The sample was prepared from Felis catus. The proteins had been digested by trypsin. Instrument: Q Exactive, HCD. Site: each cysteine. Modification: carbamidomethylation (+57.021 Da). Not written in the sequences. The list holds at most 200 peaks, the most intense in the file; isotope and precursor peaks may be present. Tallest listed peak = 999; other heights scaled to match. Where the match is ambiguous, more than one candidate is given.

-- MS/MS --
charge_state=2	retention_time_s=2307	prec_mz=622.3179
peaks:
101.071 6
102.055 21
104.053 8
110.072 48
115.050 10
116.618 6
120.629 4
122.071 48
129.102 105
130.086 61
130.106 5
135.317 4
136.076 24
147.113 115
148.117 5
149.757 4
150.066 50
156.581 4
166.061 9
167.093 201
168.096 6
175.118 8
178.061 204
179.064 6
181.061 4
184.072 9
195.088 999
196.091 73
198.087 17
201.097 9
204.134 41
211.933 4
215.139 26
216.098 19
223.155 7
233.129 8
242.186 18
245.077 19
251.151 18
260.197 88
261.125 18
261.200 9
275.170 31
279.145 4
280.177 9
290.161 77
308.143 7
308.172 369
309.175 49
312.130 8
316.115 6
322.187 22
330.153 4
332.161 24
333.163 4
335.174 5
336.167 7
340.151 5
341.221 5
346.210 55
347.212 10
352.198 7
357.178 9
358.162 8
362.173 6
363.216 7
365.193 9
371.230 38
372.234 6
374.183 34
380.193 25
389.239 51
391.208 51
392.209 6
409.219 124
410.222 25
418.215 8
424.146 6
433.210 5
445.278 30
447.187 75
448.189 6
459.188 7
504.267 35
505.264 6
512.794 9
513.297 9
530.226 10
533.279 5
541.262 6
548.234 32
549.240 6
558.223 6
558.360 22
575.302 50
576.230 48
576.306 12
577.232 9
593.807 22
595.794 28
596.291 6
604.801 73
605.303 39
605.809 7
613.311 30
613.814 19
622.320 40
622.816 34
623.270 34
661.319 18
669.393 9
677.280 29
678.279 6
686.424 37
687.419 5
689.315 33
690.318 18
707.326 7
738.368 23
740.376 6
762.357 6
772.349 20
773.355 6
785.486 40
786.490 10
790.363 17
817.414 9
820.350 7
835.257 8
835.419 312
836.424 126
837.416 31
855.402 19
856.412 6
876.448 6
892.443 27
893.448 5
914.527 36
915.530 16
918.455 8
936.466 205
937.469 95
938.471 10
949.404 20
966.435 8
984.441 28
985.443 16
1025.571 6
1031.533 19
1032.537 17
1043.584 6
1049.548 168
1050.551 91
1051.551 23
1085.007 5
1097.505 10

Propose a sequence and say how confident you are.
1. GHLTPYADELK, firm

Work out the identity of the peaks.
immonium E	102.055
immonium H	110.072
y1-H2O+	129.102
y1-NH3+	130.086
y1-H2O+ iso1	130.106
immonium Y	136.076
y1+	147.113
y1+ iso1	148.117
a2+	167.093
a2+ iso1	168.096
b2+	195.088
b2+ iso1	196.091
internal LT	215.139
internal HL-CO	223.155
internal PY-CO	233.129
y2-H2O+	242.186
internal DE	245.077
internal HL	251.151
y2+	260.197
internal PY	261.125
y2+ iso1	261.200
a3+	280.177
b3-H2O+	290.161
b3+	308.172
b3+ iso1	309.175
internal ADE	316.115
internal PYA	332.161
internal PYA iso1	333.163
b6++	335.174
internal DEL-H2O	340.151
internal HLT	352.198
internal DEL	358.162
internal TPY	362.173
y3-H2O+	371.230
y3-H2O+ iso1	372.234
y3+	389.239
b4-H2O+	391.208
b4-H2O+ iso1	392.209
b4+	409.219
b4+ iso1	410.222
y7++	418.215
internal TPYA	433.210
internal PYAD	447.187
internal PYAD iso1	448.189
y4+	504.267
y5+	575.302
internal PYADE	576.230
y5+ iso1	576.306
internal PYADE iso1	577.232
y10++	593.807
precursor-H2O++	613.311
precursor-H2O++ iso1	613.814
precursor++	622.320
precursor++ iso1	622.816
internal PYADEL	689.315
internal PYADEL iso1	690.318
y6+	738.368
b7+	740.376
y7-H2O+	817.414
y7+	835.419
y7+ iso1	836.424
b8+	855.402
b8+ iso1	856.412
y8-H2O+	918.455
y8+	936.466
y8+ iso1	937.469
y8+ iso2	938.471
b9-H2O+	966.435
b9+	984.441
b9+ iso1	985.443
y9-H2O+	1031.533
y9-H2O+ iso1	1032.537
y9+	1049.548
y9+ iso1	1050.551
y9+ iso2	1051.551
Likely also present: GGSQEVQLVAAGK [z=2] - b2+ 115.050, y2+ 204.134, y3+ 275.170, y4+ 346.210, y5+ 445.278, y6+ 558.360, y7+ 686.424, y8+ 785.486, y9+ 914.527